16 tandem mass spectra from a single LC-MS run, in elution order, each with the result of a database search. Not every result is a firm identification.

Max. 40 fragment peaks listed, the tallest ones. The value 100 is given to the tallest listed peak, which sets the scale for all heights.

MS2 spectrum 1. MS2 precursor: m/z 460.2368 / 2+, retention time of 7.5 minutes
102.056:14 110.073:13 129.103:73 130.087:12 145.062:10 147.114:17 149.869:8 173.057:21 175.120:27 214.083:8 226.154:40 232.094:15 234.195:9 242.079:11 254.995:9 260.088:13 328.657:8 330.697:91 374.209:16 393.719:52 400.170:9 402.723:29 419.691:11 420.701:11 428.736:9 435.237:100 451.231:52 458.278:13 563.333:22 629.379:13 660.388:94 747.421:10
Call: DGSPKPYR
How sure: firm
Formula: C40H62N12O13; Theoretical neutral mass: 918.4559 Da; Matched intensity: 72%; Order not shown by the fragments: P6-Y7
Peak assignments:
102.056 14 ?
110.073 13 ?
129.103 73 ?
130.087 12 ?
145.062 10 a2
147.114 17 ?
149.869 8 ?
173.057 21 b2
175.120 27 y1
214.083 8 ?
226.154 40 internal PK
232.094 15 a3
234.195 9 ?
242.079 11 b3-H2O
254.995 9 ?
260.088 13 b3
328.657 8 ?
330.697 91 y5^2+
374.209 16 y6^2+
393.719 52 y7-H2O^2+
400.170 9 ?
402.723 29 y7^2+
419.691 11 ?
420.701 11 ?
428.736 9 ?
435.237 100 y3
451.231 52 p-H2O^2+
458.278 13 ?
563.333 22 y4
629.379 13 ?
660.388 94 y5
747.421 10 y6

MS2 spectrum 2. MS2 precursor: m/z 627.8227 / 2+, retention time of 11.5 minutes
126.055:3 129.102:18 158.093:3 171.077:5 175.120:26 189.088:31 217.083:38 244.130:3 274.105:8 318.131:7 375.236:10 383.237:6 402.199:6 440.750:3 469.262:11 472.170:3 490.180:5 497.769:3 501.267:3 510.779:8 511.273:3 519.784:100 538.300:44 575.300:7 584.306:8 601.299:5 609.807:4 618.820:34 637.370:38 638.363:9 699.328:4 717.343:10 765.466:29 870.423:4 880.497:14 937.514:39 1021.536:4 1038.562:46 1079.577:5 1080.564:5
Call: SETGDKVYTVR
How sure: firm
Formula: C53H87N15O20; Theoretical neutral mass: 1253.6252 Da; Matched intensity: 89%; Protein: Dissimilatory sulfite reductase beta subunit (SAMN02745219_00873, A0A1M6DA33); Order not shown by the fragments: T9-V10
Peak assignments:
126.055 3 ?
129.102 18 ?
158.093 3 y1-NH3
171.077 5 ?
175.120 26 y1
189.088 31 a2
217.083 38 b2
244.130 3 internal DK
274.105 8 internal TGD
318.131 7 b3
375.236 10 y3
383.237 6 y6^2+
402.199 6 internal TGDK
440.750 3 y7^2+
469.262 11 y8^2+
472.170 3 b5-H2O
490.180 5 b5
497.769 3 ?
501.267 3 ?
510.779 8 y9-H2O^2+
511.273 3 y9-NH3^2+
519.784 100 y9^2+
538.300 44 y4
575.300 7 y10-H2O^2+
584.306 8 y10^2+
601.299 5 ?
609.807 4 ?
618.820 34 p-H2O^2+
637.370 38 y5
638.363 9 ?
699.328 4 b7-H2O
717.343 10 b7
765.466 29 y6
870.423 4 ?
880.497 14 y7
937.514 39 y8
1021.536 4 y9-NH3
1038.562 46 y9
1079.577 5 ?
1080.564 5 ?

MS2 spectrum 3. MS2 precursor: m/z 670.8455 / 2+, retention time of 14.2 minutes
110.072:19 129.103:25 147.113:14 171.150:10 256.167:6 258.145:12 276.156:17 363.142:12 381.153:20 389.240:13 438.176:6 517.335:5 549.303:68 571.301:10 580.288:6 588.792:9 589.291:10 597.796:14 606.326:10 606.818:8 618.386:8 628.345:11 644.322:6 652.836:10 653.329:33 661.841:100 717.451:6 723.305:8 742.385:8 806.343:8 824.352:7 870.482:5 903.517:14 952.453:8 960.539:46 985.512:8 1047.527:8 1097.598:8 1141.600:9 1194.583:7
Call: ENHGGEVTKLEK
How sure: firm
Formula: C56H93N17O21; Theoretical neutral mass: 1339.6732 Da; Matched intensity: 79%; Protein: Small ribosomal subunit protein bS6 (rpsF, A0A1M6D3X8); Order not shown by the fragments: G5-E6
Peak assignments:
110.072 19 imm(H)
129.103 25 y1-H2O
147.113 14 y1
171.150 10 ?
256.167 6 ?
258.145 12 y2-H2O
276.156 17 y2
363.142 12 b3-H2O
381.153 20 b3
389.240 13 y3
438.176 6 b4
517.335 5 y4
549.303 68 y10^2+
571.301 10 ?
580.288 6 ?
588.792 9 b11-H2O^2+
589.291 10 b11-H2O^2+ isotope
597.796 14 b11^2+
606.326 10 y11^2+
606.818 8 ?
618.386 8 y5
628.345 11 ?
644.322 6 ?
652.836 10 ?
653.329 33 ?
661.841 100 p-H2O^2+
717.451 6 y6
723.305 8 b7
742.385 8 ?
806.343 8 b8-H2O
824.352 7 b8
870.482 5 ?
903.517 14 y8
952.453 8 b9
960.539 46 y9
985.512 8 ?
1047.527 8 b10-H2O
1097.598 8 y10
1141.600 9 ?
1194.583 7 b11

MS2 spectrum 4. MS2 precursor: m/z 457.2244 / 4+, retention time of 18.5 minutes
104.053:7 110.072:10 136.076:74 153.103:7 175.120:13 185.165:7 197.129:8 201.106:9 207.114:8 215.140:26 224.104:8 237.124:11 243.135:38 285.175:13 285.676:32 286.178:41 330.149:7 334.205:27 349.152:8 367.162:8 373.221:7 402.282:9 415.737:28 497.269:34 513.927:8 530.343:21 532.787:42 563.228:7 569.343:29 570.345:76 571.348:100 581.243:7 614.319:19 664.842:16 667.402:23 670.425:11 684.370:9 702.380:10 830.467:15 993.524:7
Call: [Glu->pyro-Glu]-EGTPMTYAYYHQVKR
How sure: fair
Peak assignments:
104.053 7 imm(M)
110.072 10 imm(H)
136.076 74 imm(Y)
153.103 7 ?
175.120 13 y1
185.165 7 ?
197.129 8 ?
201.106 9 ?
207.114 8 ?
215.140 26 ?
224.104 8 ?
237.124 11 ?
243.135 38 ?
285.175 13 ?
285.676 32 ?
286.178 41 ?
330.149 7 internal TPM
334.205 27 y5^2+
349.152 8 b4-H2O
367.162 8 b4
373.221 7 ?
402.282 9 y3
415.737 28 y6^2+
497.269 34 y7^2+
513.927 8 ?
530.343 21 y4
532.787 42 y8^2+
563.228 7 ?
569.343 29 ?
570.345 76 ?
571.348 100 ?
581.243 7 b6-H2O
614.319 19 y9^2+
664.842 16 y10^2+
667.402 23 y5
670.425 11 ?
684.370 9 ?
702.380 10 ?
830.467 15 y6
993.524 7 y7

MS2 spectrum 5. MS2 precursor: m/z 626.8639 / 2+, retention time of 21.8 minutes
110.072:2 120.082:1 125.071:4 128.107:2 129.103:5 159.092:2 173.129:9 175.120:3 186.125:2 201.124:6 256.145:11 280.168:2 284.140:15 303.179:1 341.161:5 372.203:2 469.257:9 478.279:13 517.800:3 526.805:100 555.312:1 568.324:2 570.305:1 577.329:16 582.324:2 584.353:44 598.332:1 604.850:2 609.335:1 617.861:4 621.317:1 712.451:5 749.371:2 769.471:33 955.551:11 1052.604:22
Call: VTPWGKPALGAR
How sure: firm
Formula: C58H93N17O14; Theoretical neutral mass: 1251.7088 Da; Matched intensity: 92%; Order not shown by the fragments: P7-L9, G10-A11
Peak assignments:
110.072 2 ?
120.082 1 ?
125.071 4 ?
128.107 2 ?
129.103 5 ?
159.092 2 imm(W)
173.129 9 a2
175.120 3 y1
186.125 2 internal GK
201.124 6 b2
256.145 11 internal PW-CO
280.168 2 b3-H2O
284.140 15 internal PW
303.179 1 y3
341.161 5 internal PWG
372.203 2 internal WGK
469.257 9 internal PWGK
478.279 13 y9^2+
517.800 3 ?
526.805 100 y10^2+
555.312 1 ?
568.324 2 y11-H2O^2+
570.305 1 ?
577.329 16 y11^2+
582.324 2 ?
584.353 44 y6
598.332 1 ?
604.850 2 ?
609.335 1 ?
617.861 4 p-H2O^2+
621.317 1 ?
712.451 5 y7
749.371 2 ?
769.471 33 y8
955.551 11 y9
1052.604 22 y10

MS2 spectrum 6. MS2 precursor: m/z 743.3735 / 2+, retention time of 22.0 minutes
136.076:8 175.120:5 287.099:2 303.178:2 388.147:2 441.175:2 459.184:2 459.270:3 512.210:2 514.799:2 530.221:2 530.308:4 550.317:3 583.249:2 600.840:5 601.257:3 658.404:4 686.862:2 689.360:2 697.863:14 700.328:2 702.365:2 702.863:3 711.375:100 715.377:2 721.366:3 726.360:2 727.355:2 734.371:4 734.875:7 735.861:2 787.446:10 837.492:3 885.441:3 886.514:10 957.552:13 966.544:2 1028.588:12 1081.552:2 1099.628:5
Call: M[Oxidation]TRD[Methyl]EAYSLLTR
How sure: speculative
Next best: M[Oxidation]TRDE[Methyl]AYSLLTR (speculative)
Peak assignments, assuming the first:
136.076 8 imm(Y)
175.120 5 y1
287.099 2 ?
303.178 2 ?
388.147 2 ?
441.175 2 ?
459.184 2 ?
459.270 3 ?
512.210 2 ?
514.799 2 ?
530.221 2 ?
530.308 4 ?
550.317 3 ?
583.249 2 ?
600.840 5 ?
601.257 3 ?
658.404 4 ?
686.862 2 ?
689.360 2 ?
697.863 14 ?
700.328 2 ?
702.365 2 ?
702.863 3 ?
711.375 100 p-CH4SO^2+
715.377 2 ?
721.366 3 ?
726.360 2 ?
727.355 2 ?
734.371 4 p-H2O^2+
734.875 7 p-H2O^2+ isotope
735.861 2 ?
787.446 10 ?
837.492 3 ?
885.441 3 ?
886.514 10 ?
957.552 13 ?
966.544 2 ?
1028.588 12 ?
1081.552 2 y9
1099.628 5 ?

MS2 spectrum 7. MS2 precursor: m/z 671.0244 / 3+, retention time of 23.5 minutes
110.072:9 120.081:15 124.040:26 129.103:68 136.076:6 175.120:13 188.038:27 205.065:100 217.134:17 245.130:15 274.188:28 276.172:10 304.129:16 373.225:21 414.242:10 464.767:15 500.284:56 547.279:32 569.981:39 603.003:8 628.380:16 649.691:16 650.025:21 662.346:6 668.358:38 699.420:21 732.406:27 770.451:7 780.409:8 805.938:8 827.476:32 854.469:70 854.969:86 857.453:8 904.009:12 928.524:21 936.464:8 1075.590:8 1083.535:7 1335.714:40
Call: GM[Oxidation]VPFKPYFTGAAKPEVR
How sure: firm
Formula: C94H143N23O24S; Theoretical neutral mass: 2010.0397 Da; Matched intensity: 81%; Protein: Alanine--tRNA ligase (alaS, A0A1M6ID53); Order not shown by the fragments: G1-M2, P7-Y8, P15-E16
Peak assignments:
110.072 9 ?
120.081 15 imm(F)
124.040 26 ?
129.103 68 ?
136.076 6 imm(Y)
175.120 13 y1
188.038 27 ?
205.065 100 b2
217.134 17 internal PF-CO
245.130 15 internal PF
274.188 28 y2
276.172 10 internal FK
304.129 16 ?
373.225 21 internal PFK
414.242 10 y8^2+
464.767 15 y9^2+
500.284 56 y4
547.279 32 ?
569.981 39 y15^3+
603.003 8 y16^3+
628.380 16 y5
649.691 16 p-CH4SO^3+
650.025 21 p-CH4SO^3+ isotope
662.346 6 ?
668.358 38 y12^2+
699.420 21 y6
732.406 27 y13^2+
770.451 7 y7
780.409 8 internal PFKPYF
805.938 8 y14^2+
827.476 32 y8
854.469 70 y15^2+
854.969 86 y15^2+ isotope
857.453 8 ?
904.009 12 y16^2+
928.524 21 y9
936.464 8 b8
1075.590 8 y10
1083.535 7 b9
1335.714 40 y12

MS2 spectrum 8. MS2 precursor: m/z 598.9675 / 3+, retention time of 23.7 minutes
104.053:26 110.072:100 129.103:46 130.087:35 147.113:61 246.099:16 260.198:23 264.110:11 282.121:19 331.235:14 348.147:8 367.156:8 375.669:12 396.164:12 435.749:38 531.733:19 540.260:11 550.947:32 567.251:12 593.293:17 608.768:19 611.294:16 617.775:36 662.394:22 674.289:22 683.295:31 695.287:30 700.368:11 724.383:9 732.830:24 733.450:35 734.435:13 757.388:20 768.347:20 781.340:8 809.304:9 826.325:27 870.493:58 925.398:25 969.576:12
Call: GSHNANNMVHATMVALK
How sure: firm
Formula: C74H123N25O23S2; Theoretical neutral mass: 1793.8665 Da; Matched intensity: 85%; Protein: Small ribosomal subunit protein uS5 (rpsE, A0A1M6G9G6); Order not shown by the fragments: G1-S2, A5-N7
Peak assignments:
104.053 26 imm(M)
110.072 100 imm(H)
129.103 46 y1-H2O
130.087 35 y1-NH3
147.113 61 y1
246.099 16 ?
260.198 23 y2
264.110 11 b3-H2O
282.121 19 b3
331.235 14 y3
348.147 8 b7^2+
367.156 8 ?
375.669 12 ?
396.164 12 b4
435.749 38 y8^2+
531.733 19 b10^2+
540.260 11 ?
550.947 32 y15^3+
567.251 12 b11^2+
593.293 17 p-NH3^3+
608.768 19 b12-H2O^2+
611.294 16 ?
617.775 36 b12^2+
662.394 22 y6
674.289 22 b13-H2O^2+
683.295 31 b13^2+
695.287 30 b7
700.368 11 y13^2+
724.383 9 ?
732.830 24 b14^2+
733.450 35 ?
734.435 13 ?
757.388 20 y14^2+
768.347 20 b15^2+
781.340 8 ?
809.304 9 b8-NH3
826.325 27 b8
870.493 58 y8
925.398 25 b9
969.576 12 ?

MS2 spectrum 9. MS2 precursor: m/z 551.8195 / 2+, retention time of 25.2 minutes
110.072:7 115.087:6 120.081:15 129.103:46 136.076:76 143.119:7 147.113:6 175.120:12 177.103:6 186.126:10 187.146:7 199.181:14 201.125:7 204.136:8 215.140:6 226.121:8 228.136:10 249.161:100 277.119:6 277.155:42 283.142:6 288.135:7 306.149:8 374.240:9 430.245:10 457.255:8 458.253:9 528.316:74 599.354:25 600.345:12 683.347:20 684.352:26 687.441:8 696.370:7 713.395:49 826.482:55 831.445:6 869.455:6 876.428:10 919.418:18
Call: YIINAPGGLGK
How sure: firm
Formula: C51H83N13O14; Theoretical neutral mass: 1101.6182 Da; Matched intensity: 69%; Order not shown by the fragments: Y1-I2, P6-G7, G8-L9
Peak assignments:
110.072 7 ?
115.087 6 ?
120.081 15 ?
129.103 46 y1-H2O
136.076 76 imm(Y)
143.119 7 ?
147.113 6 y1
175.120 12 ?
177.103 6 ?
186.126 10 y2-H2O
187.146 7 ?
199.181 14 ?
201.125 7 ?
204.136 8 y2
215.140 6 ?
226.121 8 internal APG
228.136 10 internal IN
249.161 100 a2
277.119 6 ?
277.155 42 b2
283.142 6 internal NAP
288.135 7 ?
306.149 8 ?
374.240 9 y4
430.245 10 ?
457.255 8 ?
458.253 9 ?
528.316 74 y6
599.354 25 y7
600.345 12 ?
683.347 20 ?
684.352 26 ?
687.441 8 ?
696.370 7 y8-NH3
713.395 49 y8
826.482 55 y9
831.445 6 ?
869.455 6 ?
876.428 10 ?
919.418 18 ?

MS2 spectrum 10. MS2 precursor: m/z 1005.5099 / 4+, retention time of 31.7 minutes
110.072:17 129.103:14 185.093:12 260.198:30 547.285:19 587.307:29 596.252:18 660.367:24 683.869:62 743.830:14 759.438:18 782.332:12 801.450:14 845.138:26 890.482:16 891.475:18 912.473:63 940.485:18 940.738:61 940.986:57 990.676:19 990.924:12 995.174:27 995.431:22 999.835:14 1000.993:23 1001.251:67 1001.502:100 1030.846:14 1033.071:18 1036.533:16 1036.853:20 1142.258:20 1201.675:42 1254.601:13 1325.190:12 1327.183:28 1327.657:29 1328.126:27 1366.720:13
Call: EMPTHWYNIQADMPQLPRPPLHP[Oxidation]VT[Formyl]GKPVGPDDLK
How sure: speculative
Next best: EMPTHWYNIQADMPQLPRPPLHPVT[Formyl]GKP[Oxidation]VGPDDLK (speculative)
Peak assignments, assuming the first:
110.072 17 imm(H)
129.103 14 y1-H2O
185.093 12 ?
260.198 30 y2
547.285 19 ?
587.307 29 y5
596.252 18 b5
660.367 24 ?
683.869 62 y13^2+
743.830 14 b12^2+
759.438 18 ?
782.332 12 b6
801.450 14 y22^3+
845.138 26 ?
890.482 16 ?
891.475 18 ?
912.473 63 ?
940.485 18 y33^4+
940.738 61 y33^4+ isotope
940.986 57 y33^4+ 2nd isotope
990.676 19 ?
990.924 12 ?
995.174 27 ?
995.431 22 ?
999.835 14 ?
1000.993 23 ?
1001.251 67 p-NH3^4+
1001.502 100 p-NH3^4+ isotope
1030.846 14 ?
1033.071 18 ?
1036.533 16 ?
1036.853 20 ?
1142.258 20 ?
1201.675 42 y22^2+
1254.601 13 ?
1325.190 12 ?
1327.183 28 ?
1327.657 29 ?
1328.126 27 ?
1366.720 13 y13

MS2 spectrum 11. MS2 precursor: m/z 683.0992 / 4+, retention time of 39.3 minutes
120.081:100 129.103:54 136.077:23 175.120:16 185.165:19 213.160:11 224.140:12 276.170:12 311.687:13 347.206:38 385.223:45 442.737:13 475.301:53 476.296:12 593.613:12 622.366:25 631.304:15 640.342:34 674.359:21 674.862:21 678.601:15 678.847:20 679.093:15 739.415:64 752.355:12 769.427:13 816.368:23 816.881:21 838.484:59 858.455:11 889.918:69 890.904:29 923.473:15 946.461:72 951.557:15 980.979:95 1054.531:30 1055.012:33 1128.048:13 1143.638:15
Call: GTLRPDVVLFEDRMSEDFFKAT[Formyl]K
How sure: speculative
Next best: GTLRPDVVLFEDRMSEDFFK[Formyl]ATK (speculative)
Peak assignments, assuming the first:
120.081 100 imm(F)
129.103 54 y1-H2O
136.077 23 ?
175.120 16 ?
185.165 19 internal VL-CO
213.160 11 internal VL
224.140 12 ?
276.170 12 ?
311.687 13 y5^2+
347.206 38 ?
385.223 45 y6^2+
442.737 13 y7^2+
475.301 53 ?
476.296 12 b9^2+
593.613 12 y14^3+
622.366 25 y5
631.304 15 y15^3+
640.342 34 b6
674.359 21 ?
674.862 21 ?
678.601 15 p-H2O^4+
678.847 20 p-NH3^4+
679.093 15 p-NH3^4+ isotope
739.415 64 b7
752.355 12 b19^3+
769.427 13 y6
816.368 23 y13^2+
816.881 21 ?
838.484 59 b8
858.455 11 ?
889.918 69 y14^2+
890.904 29 ?
923.473 15 b16^2+
946.461 72 y15^2+
951.557 15 b9
980.979 95 b17^2+
1054.531 30 b18^2+
1055.012 33 ?
1128.048 13 b19^2+
1143.638 15 ?

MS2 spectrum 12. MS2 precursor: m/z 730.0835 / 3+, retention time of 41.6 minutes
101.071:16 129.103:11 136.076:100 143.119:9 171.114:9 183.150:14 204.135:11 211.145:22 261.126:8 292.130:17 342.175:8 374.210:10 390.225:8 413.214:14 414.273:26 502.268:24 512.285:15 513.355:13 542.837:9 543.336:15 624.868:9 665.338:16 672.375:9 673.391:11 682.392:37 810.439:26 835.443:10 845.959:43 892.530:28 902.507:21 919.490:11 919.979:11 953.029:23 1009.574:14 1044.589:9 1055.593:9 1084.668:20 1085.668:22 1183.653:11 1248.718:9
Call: GILTLAGFLGDRFAQN[Deamidated]KPLR
How sure: fair
Next best: GILTLAGFLGDRFAQ[Deamidated]NKPLR (speculative)
Protein: endopeptidase La (SAMN02745219_03050, A0A1M6L4L8)
Peak assignments, assuming the first:
101.071 16 imm(Q)
129.103 11 ?
136.076 100 ?
143.119 9 a2
171.114 9 b2
183.150 14 ?
204.135 11 ?
211.145 22 ?
261.126 8 ?
292.130 17 ?
342.175 8 ?
374.210 10 ?
390.225 8 ?
413.214 14 ?
414.273 26 ?
502.268 24 ?
512.285 15 ?
513.355 13 y4
542.837 9 ?
543.336 15 ?
624.868 9 ?
665.338 16 ?
672.375 9 b13-H2O^2+
673.391 11 ?
682.392 37 ?
810.439 26 y14^2+
835.443 10 ?
845.959 43 y15^2+
892.530 28 ?
902.507 21 b17^2+
919.490 11 ?
919.979 11 ?
953.029 23 y17^2+
1009.574 14 y18^2+
1044.589 9 ?
1055.593 9 ?
1084.668 20 ?
1085.668 22 ?
1183.653 11 ?
1248.718 9 ?

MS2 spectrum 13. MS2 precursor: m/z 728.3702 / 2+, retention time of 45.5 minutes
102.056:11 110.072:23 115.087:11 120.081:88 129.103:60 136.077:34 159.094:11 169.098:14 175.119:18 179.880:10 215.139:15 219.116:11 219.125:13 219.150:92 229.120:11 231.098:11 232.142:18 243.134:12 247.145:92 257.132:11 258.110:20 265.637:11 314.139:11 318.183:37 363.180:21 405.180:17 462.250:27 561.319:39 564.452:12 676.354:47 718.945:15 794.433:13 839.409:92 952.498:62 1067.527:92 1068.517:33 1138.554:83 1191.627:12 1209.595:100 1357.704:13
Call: VFAADLYDVVMGR
How sure: firm
Formula: C66H102N16O19S; Theoretical neutral mass: 1454.7228 Da; Matched intensity: 75%; Protein: DUF499 domain-containing protein (GFC01_12375, A0A6N7ISI3); Order not shown by the fragments: V1-F2
Peak assignments:
102.056 11 ?
110.072 23 ?
115.087 11 ?
120.081 88 imm(F)
129.103 60 ?
136.077 34 imm(Y)
159.094 11 ?
169.098 14 ?
175.119 18 y1
179.880 10 ?
215.139 15 ?
219.116 11 ?
219.125 13 ?
219.150 92 a2
229.120 11 internal DL
231.098 11 ?
232.142 18 y2
243.134 12 ?
247.145 92 b2
257.132 11 ?
258.110 20 internal AAD
265.637 11 ?
314.139 11 ?
318.183 37 b3
363.180 21 y3
405.180 17 internal FAAD
462.250 27 y4
561.319 39 y5
564.452 12 ?
676.354 47 y6
718.945 15 ?
794.433 13 ?
839.409 92 y7
952.498 62 y8
1067.527 92 y9
1068.517 33 ?
1138.554 83 y10
1191.627 12 ?
1209.595 100 y11
1357.704 13 ?

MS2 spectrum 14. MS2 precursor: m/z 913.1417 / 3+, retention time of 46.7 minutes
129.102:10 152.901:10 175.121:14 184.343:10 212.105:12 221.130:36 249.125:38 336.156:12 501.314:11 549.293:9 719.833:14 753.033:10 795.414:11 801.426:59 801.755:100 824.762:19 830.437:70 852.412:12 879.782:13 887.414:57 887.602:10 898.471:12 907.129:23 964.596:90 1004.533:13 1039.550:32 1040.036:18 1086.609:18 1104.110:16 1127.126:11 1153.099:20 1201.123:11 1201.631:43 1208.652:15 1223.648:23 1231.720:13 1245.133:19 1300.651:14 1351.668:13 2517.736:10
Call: TFSPGGLATGIGSLPYTDPGQALPLIR and a potassium ion in place of a proton (+37.956 Da), position not fixed by the fragments
How sure: tentative
Peak assignments:
129.102 10 ?
152.901 10 ?
175.121 14 y1
184.343 10 ?
212.105 12 internal PGG
221.130 36 a2
249.125 38 b2
336.156 12 b3
501.314 11 ?
549.293 9 ?
719.833 14 ?
753.033 10 ?
795.414 11 ?
801.426 59 y24^3+
801.755 100 y24^3+ isotope
824.762 19 ?
830.437 70 y25^3+
852.412 12 ?
879.782 13 ?
887.414 57 ?
887.602 10 ?
898.471 12 ?
907.129 23 p-H2O^3+
964.596 90 y9
1004.533 13 ?
1039.550 32 y20^2+
1040.036 18 ?
1086.609 18 ?
1104.110 16 ?
1127.126 11 ?
1153.099 20 y23^2+
1201.123 11 ?
1201.631 43 y24^2+
1208.652 15 ?
1223.648 23 ?
1231.720 13 ?
1245.133 19 y25^2+
1300.651 14 ?
1351.668 13 ?
2517.736 10 ?

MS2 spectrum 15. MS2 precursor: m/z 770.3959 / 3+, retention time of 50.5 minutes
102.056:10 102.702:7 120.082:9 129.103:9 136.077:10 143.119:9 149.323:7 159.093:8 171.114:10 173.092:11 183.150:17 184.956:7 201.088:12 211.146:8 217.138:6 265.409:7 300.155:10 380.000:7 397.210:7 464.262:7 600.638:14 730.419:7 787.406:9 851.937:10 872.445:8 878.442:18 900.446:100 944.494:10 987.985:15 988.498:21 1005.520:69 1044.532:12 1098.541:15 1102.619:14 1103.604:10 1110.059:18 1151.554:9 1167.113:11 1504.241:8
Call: IGEPIPESTIVSSVDEAVAFAR, carrying a sodium ion in place of a proton (+21.982 Da) at an undetermined site
How sure: tentative
Peak assignments:
102.056 10 imm(E)
102.702 7 ?
120.082 9 imm(F)
129.103 9 ?
136.077 10 ?
143.119 9 a2
149.323 7 ?
159.093 8 ?
171.114 10 b2
173.092 11 internal EA-CO
183.150 17 internal PI-CO
184.956 7 ?
201.088 12 internal EA
211.146 8 internal PI
217.138 6 ?
265.409 7 ?
300.155 10 b3
380.000 7 ?
397.210 7 b4
464.262 7 y4
600.638 14 ?
730.419 7 ?
787.406 9 ?
851.937 10 ?
872.445 8 ?
878.442 18 y8
900.446 100 y17^2+
944.494 10 ?
987.985 15 ?
988.498 21 ?
1005.520 69 y19^2+
1044.532 12 ?
1098.541 15 y21^2+
1102.619 14 ?
1103.604 10 ?
1110.059 18 ?
1151.554 9 y11
1167.113 11 ?
1504.241 8 ?

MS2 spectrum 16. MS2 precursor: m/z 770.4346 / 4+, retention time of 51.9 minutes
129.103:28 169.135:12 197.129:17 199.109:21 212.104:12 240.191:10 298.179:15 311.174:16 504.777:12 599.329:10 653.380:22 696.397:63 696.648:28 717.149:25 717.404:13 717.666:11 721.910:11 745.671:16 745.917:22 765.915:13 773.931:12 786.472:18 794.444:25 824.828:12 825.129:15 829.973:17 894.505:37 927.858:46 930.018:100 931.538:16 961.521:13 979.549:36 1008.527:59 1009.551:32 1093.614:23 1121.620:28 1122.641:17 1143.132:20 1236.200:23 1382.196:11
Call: VPTPNVSVVDFVAQLSRPVTVE[Methyl]EVNGALK
How sure: speculative
Next best: VPTPNVSVVDFVAQLSRPVTVEE[Methyl]VNGALK (speculative); VPTPNVSVVD[Methyl]FVAQLSRPVTVEEVNGALK (speculative); VPTPNVSVVDFVAQLSR[Methyl]PVTVEEVNGALK (speculative)
Peak assignments, assuming the first:
129.103 28 y1-H2O
169.135 12 a2
197.129 17 b2
199.109 21 ?
212.104 12 ?
240.191 10 ?
298.179 15 b3
311.174 16 internal PNV
504.777 12 ?
599.329 10 ?
653.380 22 ?
696.397 63 ?
696.648 28 ?
717.149 25 ?
717.404 13 ?
717.666 11 ?
721.910 11 ?
745.671 16 ?
745.917 22 ?
765.915 13 p-H2O^4+
773.931 12 ?
786.472 18 ?
794.444 25 b8
824.828 12 ?
825.129 15 ?
829.973 17 ?
894.505 37 ?
927.858 46 y26^3+
930.018 100 ?
931.538 16 ?
961.521 13 y27^3+
979.549 36 ?
1008.527 59 b10
1009.551 32 ?
1093.614 23 y20^2+
1121.620 28 ?
1122.641 17 ?
1143.132 20 y21^2+
1236.200 23 y23^2+
1382.196 11 ?

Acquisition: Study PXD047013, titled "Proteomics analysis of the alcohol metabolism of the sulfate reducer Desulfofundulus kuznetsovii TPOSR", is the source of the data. Sample origin: Desulfofundulus sp. TPOSR. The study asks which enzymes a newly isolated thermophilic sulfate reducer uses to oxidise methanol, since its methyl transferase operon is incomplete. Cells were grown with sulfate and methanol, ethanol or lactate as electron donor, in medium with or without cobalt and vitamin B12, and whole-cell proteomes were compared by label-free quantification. Sample details: strain: TPOSR (DSM 110707); genome: GCF_011393055.1; material: cells; treatment: lactate (20 mM) as electron donor; time: mid-exponential phase. Protease: trypsin. How were the spectra acquired? On Orbitrap Exploris 480, using HCD.